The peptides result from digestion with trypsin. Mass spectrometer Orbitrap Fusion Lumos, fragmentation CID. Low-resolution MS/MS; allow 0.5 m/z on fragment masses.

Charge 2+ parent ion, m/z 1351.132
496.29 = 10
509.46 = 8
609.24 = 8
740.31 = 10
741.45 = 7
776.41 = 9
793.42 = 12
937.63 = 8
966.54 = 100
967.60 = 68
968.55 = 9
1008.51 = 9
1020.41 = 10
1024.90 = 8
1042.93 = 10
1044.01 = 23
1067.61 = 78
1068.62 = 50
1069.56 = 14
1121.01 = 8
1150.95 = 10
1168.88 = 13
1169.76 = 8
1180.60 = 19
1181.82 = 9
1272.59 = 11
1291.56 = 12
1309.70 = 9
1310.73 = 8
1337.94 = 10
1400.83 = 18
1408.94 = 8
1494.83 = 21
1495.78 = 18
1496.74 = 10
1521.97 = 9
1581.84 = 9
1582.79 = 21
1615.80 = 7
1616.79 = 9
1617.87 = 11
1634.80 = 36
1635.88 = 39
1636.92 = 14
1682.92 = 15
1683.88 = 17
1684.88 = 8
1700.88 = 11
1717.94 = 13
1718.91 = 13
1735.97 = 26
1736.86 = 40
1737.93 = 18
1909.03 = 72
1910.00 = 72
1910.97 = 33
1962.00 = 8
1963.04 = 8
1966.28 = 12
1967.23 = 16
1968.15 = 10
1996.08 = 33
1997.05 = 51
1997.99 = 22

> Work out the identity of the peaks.
496.29	y4
966.54	y8
1067.61	y9 +T
1180.60	y10 +I
1309.70	y11 +E
1494.83	y13 +GQ
1581.84	y14 +S
1682.92	y15 +T
1909.03	y17 +PE
1996.08	y18 +S
793.42	b7
1634.80	b15
1735.97	b16 +T
1962.00	b18 +PE
776.41	b7-NH3
1616.79	b15-H2O
1617.87	b15-NH3
1717.94	b16-H2O
967.60	y8 13C
1068.62	y9 13C
1310.73	y11 13C
1495.78	y13 13C
1635.88	b15 13C
1683.88	y15 13C
1910.00	y17 13C
1963.04	b18 13C

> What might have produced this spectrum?
- MGQEIFSPETSGQEITPEMLSDFK - 90%

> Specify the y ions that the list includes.
y4, y8, y9, y10, y11, y13, y14, y15, y17 and y18.

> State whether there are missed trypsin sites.
None present.